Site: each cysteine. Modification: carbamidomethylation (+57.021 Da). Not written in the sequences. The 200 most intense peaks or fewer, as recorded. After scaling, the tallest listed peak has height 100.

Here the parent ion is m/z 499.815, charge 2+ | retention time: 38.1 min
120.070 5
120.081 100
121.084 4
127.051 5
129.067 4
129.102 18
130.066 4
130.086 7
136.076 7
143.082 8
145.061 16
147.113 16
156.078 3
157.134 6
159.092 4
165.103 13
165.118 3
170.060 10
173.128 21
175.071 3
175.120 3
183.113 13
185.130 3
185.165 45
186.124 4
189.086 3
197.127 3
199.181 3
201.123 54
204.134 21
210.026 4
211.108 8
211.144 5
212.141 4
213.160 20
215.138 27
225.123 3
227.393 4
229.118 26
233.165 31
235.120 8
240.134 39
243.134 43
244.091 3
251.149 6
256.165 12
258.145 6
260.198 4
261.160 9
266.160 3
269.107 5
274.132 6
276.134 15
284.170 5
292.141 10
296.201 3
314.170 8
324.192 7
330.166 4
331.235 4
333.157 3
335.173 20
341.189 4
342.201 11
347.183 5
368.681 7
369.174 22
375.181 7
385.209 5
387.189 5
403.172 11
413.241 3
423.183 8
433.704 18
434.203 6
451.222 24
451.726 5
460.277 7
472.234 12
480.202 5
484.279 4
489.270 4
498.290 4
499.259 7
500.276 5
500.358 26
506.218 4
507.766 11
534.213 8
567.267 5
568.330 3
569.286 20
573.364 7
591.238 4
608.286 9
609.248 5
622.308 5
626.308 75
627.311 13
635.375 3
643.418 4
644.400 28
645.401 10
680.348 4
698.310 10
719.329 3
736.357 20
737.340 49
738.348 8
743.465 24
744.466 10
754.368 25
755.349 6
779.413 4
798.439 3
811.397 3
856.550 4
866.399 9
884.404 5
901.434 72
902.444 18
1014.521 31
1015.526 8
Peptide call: AAIVALEALK
Match probability: 0.90
Molecular formula: C46H83N11O13; Matched intensity: 10%; Bond coverage: 8 of 9; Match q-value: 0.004; Protein match: Ribonuclease HI (rnhA, P0A7Y6); Residues: 51-60; Organism: Escherichia coli; Observed mass: 997.615 Da; Residues the ladder does not order: none
Explained peaks: 147.113 y_1 | 260.198 y_2 | 331.235 y_3 | 460.277 y_4 | 573.364 y_5 | 644.400 y_6 | 743.465 y_7 | 856.550 y_8 | 143.082 b_2 | 256.165 b_3 | 129.102 y_1-H2O | 130.086 y_1-NH3 | 645.401 y_6 isotope | 744.466 y_7 isotope

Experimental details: The study covers Escherichia coli and Saccharomyces cerevisiae. Recorded for this sample: material: recombinant Trx-Pol32 RBM (aa 248-264) fusion protein expressed in E. coli; treatment: in vitro kinase reaction with TAP-tagged Cdc5. The protein sample was treated with trypsin for digestion. Instrument: Orbitrap Exploris 480, HCD.